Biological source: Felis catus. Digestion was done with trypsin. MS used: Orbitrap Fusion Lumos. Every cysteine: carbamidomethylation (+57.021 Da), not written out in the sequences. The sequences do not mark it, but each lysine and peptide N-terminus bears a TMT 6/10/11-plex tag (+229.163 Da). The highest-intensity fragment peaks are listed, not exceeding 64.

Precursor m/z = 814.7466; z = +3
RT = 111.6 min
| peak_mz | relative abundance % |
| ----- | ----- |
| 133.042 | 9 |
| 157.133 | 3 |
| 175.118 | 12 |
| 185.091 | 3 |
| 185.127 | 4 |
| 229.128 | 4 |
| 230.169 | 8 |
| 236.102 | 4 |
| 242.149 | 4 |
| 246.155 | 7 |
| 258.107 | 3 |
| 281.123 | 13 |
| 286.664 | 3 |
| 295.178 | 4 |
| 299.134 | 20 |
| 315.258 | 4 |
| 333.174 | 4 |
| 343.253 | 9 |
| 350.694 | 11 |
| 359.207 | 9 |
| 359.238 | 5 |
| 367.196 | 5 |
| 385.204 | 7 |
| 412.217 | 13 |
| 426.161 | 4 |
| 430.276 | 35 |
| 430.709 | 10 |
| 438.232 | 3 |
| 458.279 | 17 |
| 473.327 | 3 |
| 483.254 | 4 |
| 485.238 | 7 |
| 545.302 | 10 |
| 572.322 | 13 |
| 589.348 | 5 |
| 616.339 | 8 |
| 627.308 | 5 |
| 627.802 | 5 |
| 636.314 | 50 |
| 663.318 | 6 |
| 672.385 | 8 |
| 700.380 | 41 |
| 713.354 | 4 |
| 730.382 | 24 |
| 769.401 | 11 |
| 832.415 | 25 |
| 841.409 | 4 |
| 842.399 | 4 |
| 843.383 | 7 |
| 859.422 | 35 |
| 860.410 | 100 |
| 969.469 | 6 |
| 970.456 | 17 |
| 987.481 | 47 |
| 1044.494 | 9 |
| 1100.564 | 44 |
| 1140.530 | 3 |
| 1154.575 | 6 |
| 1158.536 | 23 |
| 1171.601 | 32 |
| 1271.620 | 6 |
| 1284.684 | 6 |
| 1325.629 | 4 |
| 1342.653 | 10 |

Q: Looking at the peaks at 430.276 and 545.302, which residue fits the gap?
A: The residue matching the gap of 115.026 is asparagine (N) with deamidation, residue mass 115.027.

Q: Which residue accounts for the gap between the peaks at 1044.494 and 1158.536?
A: Here the gap is 114.042, a match for asparagine (N) with its residue mass of 114.043.

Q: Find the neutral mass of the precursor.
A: 2441.218 Da. Working: subtract the proton mass 1.00728 from the m/z, then multiply by 3.

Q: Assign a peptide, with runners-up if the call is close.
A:
1. IDNQCPSNLAIQENAN[+0.9840]ALAR, high, 99%

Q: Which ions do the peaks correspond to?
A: 133.042 C(cam) immonium, 157.133 int. LA-CO, 175.118 y1, 185.091 int. PS, 185.127 int. LA, 229.128 y2-NH3, 230.169 intact tag, 242.149 int. IQ, 246.155 y2, 258.107 int. QE, 281.123 int. PSN-H2O, 299.134 int. PSN, 315.258 a1, 343.253 b1, 359.238 y3, 412.217 int. PSNL, 430.276 y4, 458.279 b2, 483.254 int. PSNLA, 485.238 y9-H2O++, 545.302 y5, 572.322 b3, 616.339 y6, 672.385 a4, 700.380 b4, 713.354 y7-NH3, 730.382 y7, 832.415 a5, 841.409 y8-H2O, 842.399 b5-H2O, 843.383 b5-NH3, 859.422 y8, 860.410 b5, 969.469 y9-H2O, 970.456 y9-NH3, 987.481 y9, 1044.494 b7, 1100.564 y10, 1140.530 b8-H2O, 1154.575 y11-NH3, 1158.536 b8, 1171.601 y11, 1271.620 b9, 1284.684 y12, 1325.629 b10-NH3, 1342.653 b10

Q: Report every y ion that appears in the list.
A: y1, y2, y3, y4, y5, y6, y7, y8, y9, y10, y11 and y12.

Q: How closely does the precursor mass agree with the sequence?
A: Error in ppm: +0.3 (calculated m/z 814.7463).